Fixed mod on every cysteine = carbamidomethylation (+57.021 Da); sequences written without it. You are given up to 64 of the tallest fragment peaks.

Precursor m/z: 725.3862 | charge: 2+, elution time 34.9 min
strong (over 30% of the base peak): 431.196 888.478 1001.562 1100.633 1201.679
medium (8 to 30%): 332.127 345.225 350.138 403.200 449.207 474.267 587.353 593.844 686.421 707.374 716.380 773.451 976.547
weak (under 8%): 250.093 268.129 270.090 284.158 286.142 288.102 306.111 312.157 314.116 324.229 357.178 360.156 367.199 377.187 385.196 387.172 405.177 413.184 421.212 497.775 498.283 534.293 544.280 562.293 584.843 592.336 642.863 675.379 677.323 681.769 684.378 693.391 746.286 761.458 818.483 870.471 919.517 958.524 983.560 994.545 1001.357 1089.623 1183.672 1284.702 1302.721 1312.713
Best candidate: M(ox)TTVIDSVLEGLR, 0.99
Mods: oxidation on M1; Molecular formula: C61H108N16O22S; Monoisotopic mass: 1448.7545 Da; Precursor mass error: +2.3 ppm; Matched intensity: 79%; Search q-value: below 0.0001; Protein match: adenosine deaminase (add, Q1DC52); Position in protein: 114-126; Organism: Myxococcus xanthus; Measured neutral mass: 1448.758 Da; Residues the ladder does not order: G11-R13
Explained peaks:
1001.562 → y9
888.478 → y8
1201.679 → y11
1100.633 → y10
431.196 → b4-H2O
773.451 → y7
332.127 → b3-H2O
587.353 → y5
345.225 → y3
449.207 → b4
350.138 → b3
474.267 → y4
716.380 → precursor-H2O²⁺
686.421 → y6
421.212 → a4
1302.721 → y12
544.280 → b5-H2O
1183.672 → y11-H2O
562.293 → b5
693.391 → precursor-CH4SO²⁺
592.336 → y11-H2O²⁺
870.471 → y8-H2O
286.142 → b3-CH4SO
677.323 → b6
534.293 → a5
983.560 → y9-H2O
642.863 → y12-H2O²⁺
Probable second peptide in the scan: FDPIGTGPLGTVFK (2+), giving b3 360.156, y7 761.458, y8 818.483, y10 976.547

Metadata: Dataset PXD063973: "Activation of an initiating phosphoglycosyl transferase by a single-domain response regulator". Derived from Myxococcus xanthus DK 1622. Recorded for this sample: strain: DK1622 background; material: cells. Protease used: trypsin. Spectra from Orbitrap Exploris 480, fragmentation method HCD.